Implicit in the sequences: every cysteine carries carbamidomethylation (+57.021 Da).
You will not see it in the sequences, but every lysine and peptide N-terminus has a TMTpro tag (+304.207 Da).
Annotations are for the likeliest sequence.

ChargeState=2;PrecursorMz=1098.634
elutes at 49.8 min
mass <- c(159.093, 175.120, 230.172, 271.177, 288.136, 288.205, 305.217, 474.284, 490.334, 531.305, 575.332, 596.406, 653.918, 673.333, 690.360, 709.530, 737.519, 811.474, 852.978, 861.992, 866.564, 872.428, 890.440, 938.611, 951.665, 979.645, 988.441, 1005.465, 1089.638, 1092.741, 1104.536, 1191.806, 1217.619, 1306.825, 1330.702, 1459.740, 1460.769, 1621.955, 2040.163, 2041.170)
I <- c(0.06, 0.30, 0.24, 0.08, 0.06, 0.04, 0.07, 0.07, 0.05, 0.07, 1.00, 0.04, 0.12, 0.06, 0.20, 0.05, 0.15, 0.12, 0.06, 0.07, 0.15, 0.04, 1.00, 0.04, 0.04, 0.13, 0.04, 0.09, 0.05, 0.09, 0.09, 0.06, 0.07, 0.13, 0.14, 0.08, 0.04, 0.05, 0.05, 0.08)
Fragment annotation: 175.12 is y1 +R | 288.21 is y2 +I | 474.28 is y3 +W | 575.33 is y4 +T | 690.36 is y5 +D | 890.44 is y7 +AE | 1005.47 is y8 +D | 1104.54 is y9 +V | 1217.62 is y10 +I | 1330.70 is y11 +L | 1459.74 is y12 +E | 737.52 is b1 +K | 866.56 is b2 +E | 979.65 is b3 +L | 1092.74 is b4 +I | 1191.81 is b5 +V | 1306.83 is b6 +D | 653.92 is b6++ | 811.47 is b9++ +AED | 861.99 is b10++ +T | 271.18 is y2-NH3 | 673.33 is y5-NH3 | 872.43 is y7-H2O | 988.44 is y8-NH3 | 709.53 is a1 | 1089.64 is parent-H2O++ | 288.14 is internal TW | 159.09 is W immonium | 305.22 is tag ion
Shortlist: {"KELIVDAEDTWIR": "99%"}
Elemental formula: C87[13C]14H164N20[15N]4O29; Share of listed intensity explained: 86%; Cleavages seen: 11 of 12; From protein: Tenascin-R (Tnr, Q8BYI9); Residues: 1083-1095; Organism: Mus musculus; Measured neutral mass: 2195.253 Da; Residues the ladder does not order: A7-E8

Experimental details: The sample analysed here came from Mus musculus. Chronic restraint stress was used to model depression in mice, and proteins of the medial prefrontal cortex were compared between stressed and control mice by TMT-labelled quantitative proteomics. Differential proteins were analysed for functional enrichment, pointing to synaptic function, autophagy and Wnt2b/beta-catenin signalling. Sample conditions: material: medial prefrontal cortex. Peptides were generated by digestion with trypsin. Acquisition instrument: Orbitrap Fusion Lumos.